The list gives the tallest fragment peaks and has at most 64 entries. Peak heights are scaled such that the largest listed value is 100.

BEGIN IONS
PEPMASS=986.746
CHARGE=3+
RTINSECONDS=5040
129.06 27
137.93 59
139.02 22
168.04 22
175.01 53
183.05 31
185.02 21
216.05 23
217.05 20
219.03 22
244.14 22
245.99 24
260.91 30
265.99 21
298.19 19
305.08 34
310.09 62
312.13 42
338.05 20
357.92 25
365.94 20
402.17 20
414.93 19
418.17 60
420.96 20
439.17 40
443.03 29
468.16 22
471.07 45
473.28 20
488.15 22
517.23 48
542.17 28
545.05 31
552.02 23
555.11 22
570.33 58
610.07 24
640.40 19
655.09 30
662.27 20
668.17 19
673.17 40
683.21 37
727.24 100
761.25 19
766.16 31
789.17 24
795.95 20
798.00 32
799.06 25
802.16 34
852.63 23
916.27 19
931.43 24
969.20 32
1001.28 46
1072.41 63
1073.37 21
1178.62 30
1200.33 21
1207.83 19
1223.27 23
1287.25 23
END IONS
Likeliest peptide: KQDDADQDMMM(+15.99)AGM(+15.99)ASQAAQEAEINAR (confidence 0.50); alternatively KQDDADQDMM(+15.99)MAGM(+15.99)ASQAAQEAEINAR (confidence 0.20); alternatively KQDDADQDM(+15.99)MMAGM(+15.99)ASQAAQEAEINAR (confidence 0.15); alternatively KQDDADQDM(+15.99)M(+15.99)MAGMASQAAQEAEINAR (confidence 0.05)
The doubt is over which residue is modified.
From protein: Laminin subunit gamma-1 (LAMC1, P11047); Organism: Homo sapiens; Observed mass: 2957.216 Da
Annotated peaks, taking the likeliest candidate:
mz,ion
129.06,b2++
175.01,y1
244.14,b4++
245.99,y2
473.28,y4
673.17,y6 or b6
727.24,b13++
802.16,y7
916.27,b8
1001.28,y9
1072.41,y10
1073.37,y10 isotope
1178.62,b22++ or b10
1200.33,y11

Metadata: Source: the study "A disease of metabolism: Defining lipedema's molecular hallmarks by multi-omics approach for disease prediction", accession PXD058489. Taxon: Homo sapiens. Sample details: run type: fraction series; material: subcutaneous adipose tissue; fraction: gel slice 1. Digestion protease: trypsin. Instrument used: Orbitrap Fusion Lumos. Fragments were measured at unit resolution, so match them within 0.5 m/z.